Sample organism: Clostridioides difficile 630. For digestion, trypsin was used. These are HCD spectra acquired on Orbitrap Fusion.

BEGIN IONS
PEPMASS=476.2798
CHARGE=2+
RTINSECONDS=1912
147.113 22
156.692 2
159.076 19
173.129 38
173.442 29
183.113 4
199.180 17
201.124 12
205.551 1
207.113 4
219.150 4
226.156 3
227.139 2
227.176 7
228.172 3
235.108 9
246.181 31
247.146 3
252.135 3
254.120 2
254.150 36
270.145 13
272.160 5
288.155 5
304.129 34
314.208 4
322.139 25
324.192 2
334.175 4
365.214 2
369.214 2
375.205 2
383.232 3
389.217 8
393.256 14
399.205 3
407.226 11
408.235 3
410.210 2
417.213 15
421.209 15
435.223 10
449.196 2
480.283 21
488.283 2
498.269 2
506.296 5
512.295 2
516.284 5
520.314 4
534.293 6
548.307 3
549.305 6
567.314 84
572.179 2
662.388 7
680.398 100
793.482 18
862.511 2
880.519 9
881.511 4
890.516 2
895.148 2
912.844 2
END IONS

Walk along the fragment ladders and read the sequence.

The 2+ precursor ion, m/z 476.2798, has neutral mass 950.545 Da.

Start at 19.018 (water plus a proton) and follow the y series from the C-terminus:
y1 147.113: +128.095 = K
y2 246.181: +99.068 = V
y4 480.283: +234.102 = a gap that could be A + Y, or F + S, or H + P
y5 567.314: +87.031 = S
y6 680.398: +113.084 = L/I
y7 793.482: +113.084 = L/I
y8 880.519: +87.037 = S
Between the last y ion and the whole peptide (MH+): 71.03 = A

b series read N-terminus first; origin at a proton (1.007):
b2 159.076: +158.069 = a gap that could be A + S, or G + T
b3 272.160: +113.084 = L/I

Combined: ASLLS<gap 234.102>VK. These steps give only the mass of each gap. L stands for leucine or isoleucine, which have the same mass.

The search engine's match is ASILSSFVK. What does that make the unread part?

SF accounts for the 234.102 gap (calc. 234.100).
Its calculated mass is 950.544 Da, and the precursor gives 950.545.

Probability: 0.99
Fragment ions: y1 at 147.113, y2 at 246.181, y4 at 480.283, y5 at 567.314, y6 at 680.398, y7 at 793.482, y8 at 880.519, b2 at 159.076, b3 at 272.160, y2-H2O at 228.172, y5-H2O at 549.305, y6-H2O at 662.388, y8-H2O at 862.511, b3-H2O at 254.150, SI-CO internal at 173.129, SI-H2O internal at 183.113, IL-CO internal at 199.180, SI internal at 201.124, SF-CO internal at 207.113, FV-CO internal at 219.150, IL internal at 227.176, SF internal at 235.108, FV internal at 247.146, LSS-H2O internal at 270.145, LSS internal at 288.155, SSF-H2O internal at 304.129, SIL internal at 314.208, SSF internal at 322.139, SFV internal at 334.175, SSFV internal at 421.209, LSSF internal at 435.223